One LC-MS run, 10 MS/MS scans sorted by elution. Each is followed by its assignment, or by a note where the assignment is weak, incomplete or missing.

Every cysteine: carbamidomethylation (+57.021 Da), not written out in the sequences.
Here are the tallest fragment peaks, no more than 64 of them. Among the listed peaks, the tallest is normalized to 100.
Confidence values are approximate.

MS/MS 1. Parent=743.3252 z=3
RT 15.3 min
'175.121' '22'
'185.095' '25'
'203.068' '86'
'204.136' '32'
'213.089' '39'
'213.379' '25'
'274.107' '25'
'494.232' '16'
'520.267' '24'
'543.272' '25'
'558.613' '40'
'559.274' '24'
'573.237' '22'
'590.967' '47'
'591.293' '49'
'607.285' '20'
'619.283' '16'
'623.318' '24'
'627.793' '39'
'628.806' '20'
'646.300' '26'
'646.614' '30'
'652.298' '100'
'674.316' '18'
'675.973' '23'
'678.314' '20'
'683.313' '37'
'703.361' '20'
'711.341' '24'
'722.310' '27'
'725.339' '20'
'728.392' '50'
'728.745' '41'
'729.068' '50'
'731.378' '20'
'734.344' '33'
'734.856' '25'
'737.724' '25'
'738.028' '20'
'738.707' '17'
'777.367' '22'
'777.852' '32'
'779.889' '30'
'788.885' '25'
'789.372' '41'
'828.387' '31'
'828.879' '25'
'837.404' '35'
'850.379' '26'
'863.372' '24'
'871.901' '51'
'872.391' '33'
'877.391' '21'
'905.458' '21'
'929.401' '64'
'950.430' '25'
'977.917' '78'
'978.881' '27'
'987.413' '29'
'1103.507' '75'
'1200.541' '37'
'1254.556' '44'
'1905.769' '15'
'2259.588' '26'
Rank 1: SDAPDSTGDQPGLHQDNSSN(+0.98)GK [likely]; or SDAPDSTGDQPGLHQDN(+0.98)SSNGK [long shot]
The peaks do not settle the modification site.
Species: Homo sapiens
Fragment matches for the first candidate:
| m/z | ion |
|---|---|
| 204.136 | y2 +GK |
| 722.310 | y7 |
| 987.413 | y9 +HQ |
| 1254.556 | y12 +PGL |
| 627.793 | y12^2 |
| 777.852 | y15^2 +GDQ |
| 828.387 | y16^2 +T |
| 871.901 | y17^2 +S |
| 929.401 | y18^2 +D |
| 977.917 | y19^2 +P |
| 203.068 | b2 +SD |
| 274.107 | b3 +A |
| 619.283 | y12-NH3^2 |
| 683.313 | y13-NH3^2 |
| 863.372 | y17-NH3^2 |

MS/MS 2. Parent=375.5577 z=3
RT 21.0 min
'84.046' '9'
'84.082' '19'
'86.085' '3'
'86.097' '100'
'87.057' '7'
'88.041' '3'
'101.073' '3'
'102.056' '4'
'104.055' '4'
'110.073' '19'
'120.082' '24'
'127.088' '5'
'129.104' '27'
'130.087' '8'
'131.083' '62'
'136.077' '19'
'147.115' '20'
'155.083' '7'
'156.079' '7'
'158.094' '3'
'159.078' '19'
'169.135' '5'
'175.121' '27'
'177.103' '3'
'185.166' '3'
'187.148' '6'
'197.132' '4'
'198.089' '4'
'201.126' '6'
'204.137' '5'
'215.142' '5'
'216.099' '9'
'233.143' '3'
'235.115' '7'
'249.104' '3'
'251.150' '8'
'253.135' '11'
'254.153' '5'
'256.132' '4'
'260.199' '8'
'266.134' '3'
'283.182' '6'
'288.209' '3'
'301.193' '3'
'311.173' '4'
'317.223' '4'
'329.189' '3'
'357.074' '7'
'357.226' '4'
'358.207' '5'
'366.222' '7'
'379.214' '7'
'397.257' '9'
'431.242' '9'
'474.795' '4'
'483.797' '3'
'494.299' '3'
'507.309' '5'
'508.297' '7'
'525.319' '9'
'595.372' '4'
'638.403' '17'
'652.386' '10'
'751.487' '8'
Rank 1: SAGGTLIQHLK [near certain]
Mods: none; Chemical formula: C49H85N15O15; Mass error: +14.5 ppm; Species: Homo sapiens; Specificity: one end was not made by the enzyme; Residues whose order the peaks leave open: S1-A2, G4-T5
Fragment matches:
| m/z | ion |
|---|---|
| 147.115 | y1 +K |
| 260.199 | y2 +L |
| 397.257 | y3 +H |
| 525.319 | y4 +Q |
| 638.403 | y5 +I |
| 751.487 | y6 +L |
| 483.797 | y9^2 +GGT |
| 159.078 | b2 +SA |
| 216.099 | b3 +G |
| 129.104 | y1-H2O |
| 130.087 | y1-NH3 |
| 507.309 | y4-H2O |
| 508.297 | y4-NH3 |
| 474.795 | y9-H2O^2 |
| 198.089 | b3-H2O |
| 131.083 | a2 |
| 187.148 | int(TL-CO) |
| 197.132 | int(TL-H2O) |
| 215.142 | int(TL) |
| 251.150 | int(HL) |
| 379.214 | int(IQH) |
| 84.046 | imm Q-NH3 |
| 84.082 | imm K-NH3 |
| 86.097 | imm L/I |
| 101.073 | imm Q |
| 110.073 | imm H |

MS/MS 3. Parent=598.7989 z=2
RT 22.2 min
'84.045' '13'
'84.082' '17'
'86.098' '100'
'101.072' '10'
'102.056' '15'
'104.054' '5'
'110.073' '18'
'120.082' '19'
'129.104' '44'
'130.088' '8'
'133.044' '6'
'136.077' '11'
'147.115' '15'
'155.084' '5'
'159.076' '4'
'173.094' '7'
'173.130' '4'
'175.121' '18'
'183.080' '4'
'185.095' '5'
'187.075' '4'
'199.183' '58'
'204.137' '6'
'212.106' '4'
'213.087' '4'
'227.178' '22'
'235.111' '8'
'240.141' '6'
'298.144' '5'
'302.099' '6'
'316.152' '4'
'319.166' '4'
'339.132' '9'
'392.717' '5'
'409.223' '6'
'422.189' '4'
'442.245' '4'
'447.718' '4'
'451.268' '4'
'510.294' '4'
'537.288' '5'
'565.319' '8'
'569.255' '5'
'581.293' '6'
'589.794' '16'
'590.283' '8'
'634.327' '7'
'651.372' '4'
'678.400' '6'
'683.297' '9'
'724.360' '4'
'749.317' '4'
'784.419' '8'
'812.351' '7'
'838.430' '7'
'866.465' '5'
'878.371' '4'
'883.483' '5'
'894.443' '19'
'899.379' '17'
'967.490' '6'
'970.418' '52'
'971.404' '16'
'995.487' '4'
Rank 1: LIASENFCSR [near certain]
Mods: only the fixed ones; Chemical formula: C50H81N15O17S; Mass error: +14.8 ppm; Species: Homo sapiens; Specificity: one end was not made by the enzyme; Residues whose order the peaks leave open: C8-S9
Fragment matches:
| m/z | ion |
|---|---|
| 175.121 | y1 +R |
| 422.189 | y3 +CS |
| 569.255 | y4 +F |
| 683.297 | y5 +N |
| 812.351 | y6 +E |
| 899.379 | y7 +S |
| 970.418 | y8 +A |
| 227.178 | b2 +LI |
| 199.183 | a2 |
| 589.794 | precursor-H2O^2 |
| 590.283 | precursor-NH3^2 |
| 84.045 | imm E-H2O |
| 86.098 | imm L/I |
| 102.056 | imm E |
| 120.082 | imm F |
| 133.044 | imm C(cam) |

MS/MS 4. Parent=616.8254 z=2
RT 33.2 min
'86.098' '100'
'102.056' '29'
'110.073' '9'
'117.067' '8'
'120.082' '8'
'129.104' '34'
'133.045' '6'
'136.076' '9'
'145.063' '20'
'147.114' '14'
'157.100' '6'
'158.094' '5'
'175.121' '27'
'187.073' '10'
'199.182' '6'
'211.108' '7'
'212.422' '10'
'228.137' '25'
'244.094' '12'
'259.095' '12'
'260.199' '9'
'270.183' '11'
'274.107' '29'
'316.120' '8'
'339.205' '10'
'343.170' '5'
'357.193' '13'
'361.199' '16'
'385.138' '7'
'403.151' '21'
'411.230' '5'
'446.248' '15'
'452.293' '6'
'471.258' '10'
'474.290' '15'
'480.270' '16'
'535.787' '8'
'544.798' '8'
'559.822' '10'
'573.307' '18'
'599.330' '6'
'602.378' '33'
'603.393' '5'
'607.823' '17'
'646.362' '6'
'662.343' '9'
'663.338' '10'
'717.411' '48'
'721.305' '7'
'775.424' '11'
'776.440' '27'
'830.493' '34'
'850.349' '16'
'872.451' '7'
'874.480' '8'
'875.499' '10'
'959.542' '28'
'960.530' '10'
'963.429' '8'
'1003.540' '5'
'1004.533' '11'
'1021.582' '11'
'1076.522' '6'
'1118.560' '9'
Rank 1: SGEELDKLWR [near certain]
Mods: none; Chemical formula: C54H85N15O18; Mass error: +13.4 ppm; Species: Homo sapiens; Specificity: one end was not made by the enzyme; Residues whose order the peaks leave open: none
Fragment matches:
| m/z | ion |
|---|---|
| 175.121 | y1 +R |
| 361.199 | y2 +W |
| 474.290 | y3 +L |
| 602.378 | y4 +K |
| 717.411 | y5 +D |
| 830.493 | y6 +L |
| 959.542 | y7 +E |
| 480.270 | y7^2 |
| 544.798 | y8^2 +E |
| 573.307 | y9^2 +G |
| 145.063 | b2 +SG |
| 274.107 | b3 +E |
| 403.151 | b4 +E |
| 872.451 | b8 |
| 158.094 | y1-NH3 |
| 535.787 | y8-H2O^2 |
| 385.138 | b4-H2O |
| 117.067 | a2 |
| 607.823 | precursor-H2O^2 |
| 187.073 | int(GE) |
| 259.095 | int(EE) |
| 316.120 | int(GEE) |
| 86.098 | imm L/I |
| 102.056 | imm E |

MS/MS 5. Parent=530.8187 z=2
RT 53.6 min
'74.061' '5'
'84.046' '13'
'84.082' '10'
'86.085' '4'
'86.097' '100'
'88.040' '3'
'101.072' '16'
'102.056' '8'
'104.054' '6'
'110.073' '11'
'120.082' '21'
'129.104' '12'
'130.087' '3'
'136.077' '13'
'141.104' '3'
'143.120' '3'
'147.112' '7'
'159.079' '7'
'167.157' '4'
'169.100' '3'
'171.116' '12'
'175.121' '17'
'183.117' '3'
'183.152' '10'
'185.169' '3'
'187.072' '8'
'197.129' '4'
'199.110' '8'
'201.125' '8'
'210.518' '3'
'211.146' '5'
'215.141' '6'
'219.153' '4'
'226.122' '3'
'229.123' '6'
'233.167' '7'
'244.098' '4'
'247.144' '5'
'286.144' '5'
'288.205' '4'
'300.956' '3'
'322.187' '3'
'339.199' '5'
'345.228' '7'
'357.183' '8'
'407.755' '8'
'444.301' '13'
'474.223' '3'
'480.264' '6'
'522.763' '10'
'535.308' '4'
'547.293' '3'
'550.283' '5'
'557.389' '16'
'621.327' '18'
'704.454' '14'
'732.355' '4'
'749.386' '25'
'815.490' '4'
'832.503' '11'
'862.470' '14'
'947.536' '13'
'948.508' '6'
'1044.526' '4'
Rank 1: IDQFLVVAR [near certain]
Mods: none; Chemical formula: C49H81N13O13; Mass error: +14.3 ppm; Specificity: one end was not made by the enzyme; Residues whose order the peaks leave open: V7-A8
Fragment matches:
| m/z | ion |
|---|---|
| 175.121 | y1 +R |
| 345.228 | y3 +VA |
| 444.301 | y4 +V |
| 557.389 | y5 +L |
| 704.454 | y6 +F |
| 832.503 | y7 +Q |
| 947.536 | y8 +D |
| 229.123 | b2 +ID |
| 357.183 | b3 +Q |
| 815.490 | y7-NH3 |
| 201.125 | a2 |
| 84.046 | imm Q-NH3 |
| 86.097 | imm L/I |
| 88.040 | imm D |
| 101.072 | imm Q |
| 120.082 | imm F |

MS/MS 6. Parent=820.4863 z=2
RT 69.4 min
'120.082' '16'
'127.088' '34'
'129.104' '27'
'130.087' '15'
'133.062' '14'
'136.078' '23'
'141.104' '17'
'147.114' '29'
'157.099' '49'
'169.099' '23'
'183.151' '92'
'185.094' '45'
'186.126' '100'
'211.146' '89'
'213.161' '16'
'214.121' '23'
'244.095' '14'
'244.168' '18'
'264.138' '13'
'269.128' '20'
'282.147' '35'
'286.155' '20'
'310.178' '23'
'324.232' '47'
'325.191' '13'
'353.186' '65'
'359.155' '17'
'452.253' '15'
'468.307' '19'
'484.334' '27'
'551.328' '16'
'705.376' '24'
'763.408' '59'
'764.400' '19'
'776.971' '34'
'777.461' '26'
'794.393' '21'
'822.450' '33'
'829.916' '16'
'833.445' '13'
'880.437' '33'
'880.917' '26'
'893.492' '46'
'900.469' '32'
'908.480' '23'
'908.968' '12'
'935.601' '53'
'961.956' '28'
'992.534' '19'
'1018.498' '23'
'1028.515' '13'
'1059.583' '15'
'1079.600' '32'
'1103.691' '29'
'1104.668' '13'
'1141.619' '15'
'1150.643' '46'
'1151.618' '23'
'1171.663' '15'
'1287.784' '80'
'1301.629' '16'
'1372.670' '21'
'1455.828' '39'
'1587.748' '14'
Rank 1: SPPAPSPAPPAISPIIK [very likely]
Mods: none; Chemical formula: C77H126N18O21; Mass error: +14.4 ppm; Species: Homo sapiens; Specificity: one end was not made by the enzyme; Residues whose order the peaks leave open: P5-S6, P7-A8, P9-I16
Fragment matches:
| m/z | ion |
|---|---|
| 147.114 | y1 +K |
| 935.601 | y9 |
| 468.307 | y9^2 |
| 1103.691 | y11 +PA |
| 1287.784 | y13 +PS |
| 776.971 | y16^2 +PPA |
| 185.094 | b2 +SP |
| 282.147 | b3 +P |
| 353.186 | b4 +A |
| 129.104 | y1-H2O |
| 130.087 | y1-NH3 |
| 264.138 | b3-H2O |
| 157.099 | a2 |
| 325.191 | a4 |
| 324.232 | int(PII) |

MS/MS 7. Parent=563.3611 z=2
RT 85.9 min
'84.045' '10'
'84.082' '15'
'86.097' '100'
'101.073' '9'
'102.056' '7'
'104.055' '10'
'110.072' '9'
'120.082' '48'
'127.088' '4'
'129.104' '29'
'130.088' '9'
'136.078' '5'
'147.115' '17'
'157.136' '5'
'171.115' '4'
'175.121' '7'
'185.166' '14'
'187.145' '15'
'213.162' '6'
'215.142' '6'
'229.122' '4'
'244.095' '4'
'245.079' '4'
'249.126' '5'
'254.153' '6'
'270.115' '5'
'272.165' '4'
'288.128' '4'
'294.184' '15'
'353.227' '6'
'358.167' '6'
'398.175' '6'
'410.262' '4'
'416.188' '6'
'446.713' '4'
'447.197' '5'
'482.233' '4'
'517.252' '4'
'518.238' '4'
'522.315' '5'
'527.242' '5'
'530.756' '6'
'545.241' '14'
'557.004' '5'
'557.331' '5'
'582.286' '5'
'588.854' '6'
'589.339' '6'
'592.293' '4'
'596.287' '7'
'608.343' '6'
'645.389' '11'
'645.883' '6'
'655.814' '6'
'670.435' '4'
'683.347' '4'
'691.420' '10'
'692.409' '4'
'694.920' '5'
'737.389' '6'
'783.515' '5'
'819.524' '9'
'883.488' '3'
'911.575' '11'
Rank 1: TLGALTLPLAR [likely]
Fragment matches:
| m/z | ion |
|---|---|
| 175.121 | y1 +R |
| 670.435 | y6 |
| 783.515 | y7 +L |
| 911.575 | y9 +GA |
| 215.142 | b2 +TL |
| 272.165 | b3 +G |
| 557.331 | b6 +ALT |
| 254.153 | b3-H2O |
| 187.145 | a2 |
| 86.097 | imm L/I |

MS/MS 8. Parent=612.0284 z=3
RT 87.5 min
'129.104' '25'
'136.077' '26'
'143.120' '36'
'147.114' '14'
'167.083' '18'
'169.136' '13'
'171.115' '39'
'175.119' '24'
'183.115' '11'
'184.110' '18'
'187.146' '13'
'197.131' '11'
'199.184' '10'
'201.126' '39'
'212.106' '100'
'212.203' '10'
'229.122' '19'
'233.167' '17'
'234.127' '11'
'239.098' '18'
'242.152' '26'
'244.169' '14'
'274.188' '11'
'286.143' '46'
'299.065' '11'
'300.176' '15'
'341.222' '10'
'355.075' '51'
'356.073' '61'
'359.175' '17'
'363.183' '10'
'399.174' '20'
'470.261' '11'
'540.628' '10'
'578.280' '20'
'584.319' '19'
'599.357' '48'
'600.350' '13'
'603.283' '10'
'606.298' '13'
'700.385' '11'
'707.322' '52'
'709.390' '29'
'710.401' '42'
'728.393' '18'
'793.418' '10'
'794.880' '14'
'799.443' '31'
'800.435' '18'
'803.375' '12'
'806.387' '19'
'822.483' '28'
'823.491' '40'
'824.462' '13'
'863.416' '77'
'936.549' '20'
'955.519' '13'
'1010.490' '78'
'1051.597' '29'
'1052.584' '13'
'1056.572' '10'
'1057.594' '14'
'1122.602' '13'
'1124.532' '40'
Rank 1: LQVAVLGPTGVAEPVEVR [very likely]
Mods: none; Chemical formula: C82H140N22O25; Mass error: +14.9 ppm; Species: Homo sapiens; Specificity: one end was not made by the enzyme; Residues whose order the peaks leave open: L1-Q2, A4-P8, P14-E16
Fragment matches:
| m/z | ion |
|---|---|
| 175.119 | y1 +R |
| 274.188 | y2 +V |
| 599.357 | y5 +PVE |
| 300.176 | y5^2 |
| 728.393 | y6 +E |
| 799.443 | y7 +A |
| 955.519 | y9 +GV |
| 1056.572 | y10 +T |
| 242.152 | b2 +LQ |
| 341.222 | b3 +V |
| 936.549 | b10 |

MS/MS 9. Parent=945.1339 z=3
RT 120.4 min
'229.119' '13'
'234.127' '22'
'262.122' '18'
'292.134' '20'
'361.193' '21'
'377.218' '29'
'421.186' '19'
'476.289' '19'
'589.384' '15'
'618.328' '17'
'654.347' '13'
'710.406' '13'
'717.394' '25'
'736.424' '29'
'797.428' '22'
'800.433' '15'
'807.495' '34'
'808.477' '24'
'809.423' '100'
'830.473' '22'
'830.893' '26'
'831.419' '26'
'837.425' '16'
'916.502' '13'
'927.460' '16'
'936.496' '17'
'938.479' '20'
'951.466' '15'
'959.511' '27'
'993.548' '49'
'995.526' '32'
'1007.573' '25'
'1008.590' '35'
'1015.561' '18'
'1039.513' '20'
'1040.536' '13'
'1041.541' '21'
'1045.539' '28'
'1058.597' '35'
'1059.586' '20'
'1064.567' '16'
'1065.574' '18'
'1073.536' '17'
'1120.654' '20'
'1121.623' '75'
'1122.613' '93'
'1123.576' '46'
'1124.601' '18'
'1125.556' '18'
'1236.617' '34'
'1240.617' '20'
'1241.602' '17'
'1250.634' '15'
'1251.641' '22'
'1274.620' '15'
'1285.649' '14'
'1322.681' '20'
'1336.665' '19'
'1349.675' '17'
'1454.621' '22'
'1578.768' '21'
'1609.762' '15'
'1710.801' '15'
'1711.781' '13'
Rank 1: GWMSILDEPGEPPSPSLTTTSTSQWK with an M+1 precursor [long shot]
Fragment matches:
| m/z | ion |
|---|---|
| 837.425 | y7 |
| 1039.513 | y9 +TT |
| 1336.665 | y12 +PSL |
| 809.423 | y15^2 +PPS |

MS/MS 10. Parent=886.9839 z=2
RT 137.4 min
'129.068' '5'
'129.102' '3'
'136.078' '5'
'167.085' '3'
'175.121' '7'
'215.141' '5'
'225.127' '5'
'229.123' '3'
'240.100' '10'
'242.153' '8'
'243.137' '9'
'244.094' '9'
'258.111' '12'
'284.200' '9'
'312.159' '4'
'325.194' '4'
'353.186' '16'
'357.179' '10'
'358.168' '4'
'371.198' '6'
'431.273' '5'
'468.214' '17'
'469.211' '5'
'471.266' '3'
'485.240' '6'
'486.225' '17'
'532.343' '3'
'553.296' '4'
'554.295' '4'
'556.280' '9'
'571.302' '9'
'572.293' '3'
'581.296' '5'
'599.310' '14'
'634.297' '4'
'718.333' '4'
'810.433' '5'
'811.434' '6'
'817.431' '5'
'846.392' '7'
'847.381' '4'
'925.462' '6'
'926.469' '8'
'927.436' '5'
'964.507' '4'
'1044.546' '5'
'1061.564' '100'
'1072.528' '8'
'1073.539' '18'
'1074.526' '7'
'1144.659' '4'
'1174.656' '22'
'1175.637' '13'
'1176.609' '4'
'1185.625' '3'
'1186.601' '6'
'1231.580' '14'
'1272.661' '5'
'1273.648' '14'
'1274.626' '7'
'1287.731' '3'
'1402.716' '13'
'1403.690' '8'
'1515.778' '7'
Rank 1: ELQDIIPFGNNPIFR [near certain]
Mods: none; Chemical formula: C82H125N21O23; Mass error: +15.5 ppm; Species: Homo sapiens; Specificity: one end was not made by the enzyme; Residues whose order the peaks leave open: E1-L2, G9-F14
Fragment matches:
| m/z | ion |
|---|---|
| 175.121 | y1 +R |
| 817.431 | y7 |
| 964.507 | y8 +F |
| 1061.564 | y9 +P |
| 1174.656 | y10 +I |
| 1287.731 | y11 +I |
| 243.137 | b2 +EL |
| 371.198 | b3 +Q |
| 486.225 | b4 +D |
| 599.310 | b5 +I |
| 1044.546 | y9-NH3 |
| 225.127 | b2-H2O |
| 353.186 | b3-H2O |
| 468.214 | b4-H2O |
| 581.296 | b5-H2O |
| 215.141 | a2 |
| 242.153 | int(LQ) |
| 244.094 | int(QD) |
| 357.179 | int(LQD) |

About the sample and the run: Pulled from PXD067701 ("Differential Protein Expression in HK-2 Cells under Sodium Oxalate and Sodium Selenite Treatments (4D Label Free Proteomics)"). The sample analysed here came from Homo sapiens. The peptides result from digestion with trypsin. Note that the data were acquired on Q Exactive with HCD fragmentation.